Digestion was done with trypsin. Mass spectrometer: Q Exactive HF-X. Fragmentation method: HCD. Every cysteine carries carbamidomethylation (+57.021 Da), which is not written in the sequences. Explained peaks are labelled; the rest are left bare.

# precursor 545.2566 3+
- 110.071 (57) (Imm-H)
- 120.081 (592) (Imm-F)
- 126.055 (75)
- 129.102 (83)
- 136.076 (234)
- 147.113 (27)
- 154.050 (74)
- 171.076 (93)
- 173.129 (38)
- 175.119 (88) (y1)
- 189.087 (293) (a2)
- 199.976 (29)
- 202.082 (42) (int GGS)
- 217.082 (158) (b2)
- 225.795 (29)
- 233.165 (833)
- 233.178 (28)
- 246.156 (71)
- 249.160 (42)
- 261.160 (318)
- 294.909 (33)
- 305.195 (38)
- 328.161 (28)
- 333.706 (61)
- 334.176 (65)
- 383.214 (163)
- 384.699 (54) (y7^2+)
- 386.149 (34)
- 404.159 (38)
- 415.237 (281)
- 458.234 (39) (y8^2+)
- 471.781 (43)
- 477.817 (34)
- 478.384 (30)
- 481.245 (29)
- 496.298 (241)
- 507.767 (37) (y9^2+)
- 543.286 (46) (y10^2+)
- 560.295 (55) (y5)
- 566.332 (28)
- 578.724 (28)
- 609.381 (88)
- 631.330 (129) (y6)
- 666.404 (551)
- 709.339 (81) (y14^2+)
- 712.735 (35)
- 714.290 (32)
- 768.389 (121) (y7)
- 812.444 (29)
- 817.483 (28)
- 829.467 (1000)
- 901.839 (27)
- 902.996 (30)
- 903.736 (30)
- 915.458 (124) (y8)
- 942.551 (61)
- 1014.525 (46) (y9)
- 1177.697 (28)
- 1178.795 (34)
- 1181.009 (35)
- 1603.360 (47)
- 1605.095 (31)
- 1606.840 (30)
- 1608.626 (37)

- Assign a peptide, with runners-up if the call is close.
  SEGGSMAVFHAAAWGR (99%)

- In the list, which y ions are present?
  y1, y5, y6, y7, y8, y9, y10 and y14.